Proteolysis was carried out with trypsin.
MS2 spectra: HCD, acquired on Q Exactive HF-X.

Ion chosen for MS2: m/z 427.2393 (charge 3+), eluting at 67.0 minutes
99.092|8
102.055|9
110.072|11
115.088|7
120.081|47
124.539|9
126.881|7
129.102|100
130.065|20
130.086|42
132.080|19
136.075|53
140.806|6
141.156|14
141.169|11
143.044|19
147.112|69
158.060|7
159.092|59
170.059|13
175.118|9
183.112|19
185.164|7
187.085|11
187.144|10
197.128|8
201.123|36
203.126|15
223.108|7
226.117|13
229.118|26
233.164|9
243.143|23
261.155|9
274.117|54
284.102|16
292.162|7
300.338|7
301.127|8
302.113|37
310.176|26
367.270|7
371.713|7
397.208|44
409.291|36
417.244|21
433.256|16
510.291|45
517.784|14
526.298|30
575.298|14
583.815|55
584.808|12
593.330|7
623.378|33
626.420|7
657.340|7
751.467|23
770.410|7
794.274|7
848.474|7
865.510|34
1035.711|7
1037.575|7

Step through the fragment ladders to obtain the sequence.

A precursor at m/z 427.2393 with charge 3+ means a neutral mass of 1278.696 Da.

In the y series, reading runs from the C-terminus and begins at water plus a proton (19.018):
y1 147.112: +128.094 = K
y2 310.176: +163.064 = Y
y3 397.208: +87.032 = S
y4 510.291: +113.083 = L/I
y5 623.378: +113.087 = L/I
y6 751.467: +128.089 = K
y7 865.510: +114.043 = N
MH+ minus the last y ion: 414.19 = residues not identified by this step

Start at 1.007 (a proton) and follow the b series from the N-terminus:
b2 229.118: +228.111 = tentatively D + L/I, or E + V, or M + P, order unknown
b? 657.340: +428.222 = residues not identified by this step
b? 770.410: +113.070 = L/I

From b 229.118, y 865.510 and the neutral mass: 186.08 = W

Reading, N- to C-terminus: [228.111]WNKLLSYK (unresolved stretches are given as masses). L = Leu or Ile.

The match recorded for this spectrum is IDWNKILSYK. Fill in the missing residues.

Gap 228.111 -> ID (228.111)
Whole peptide: calculated 1278.697 Da, measured 1278.696.

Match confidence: confident, 99%
Annotated peaks: {"y1": 147.112, "y2": 310.176, "y3": 397.208, "y4": 510.291, "y5": 623.378, "y6": 751.467, "y7": 865.510, "y7++": 433.256, "y8++": 526.298, "y9++": 583.815, "b2": 229.118, "b5": 657.340, "b6": 770.410, "y1-H2O": 129.102, "y1-NH3": 130.086, "y7-NH3": 848.474, "y8-NH3++": 517.784, "y9-NH3++": 575.298, "a2": 201.123, "internal-NK": 243.143, "internal-DW-CO": 274.117, "internal-WN": 301.127, "internal-DW": 302.113, "immonium Y": 136.075, "immonium W": 159.092}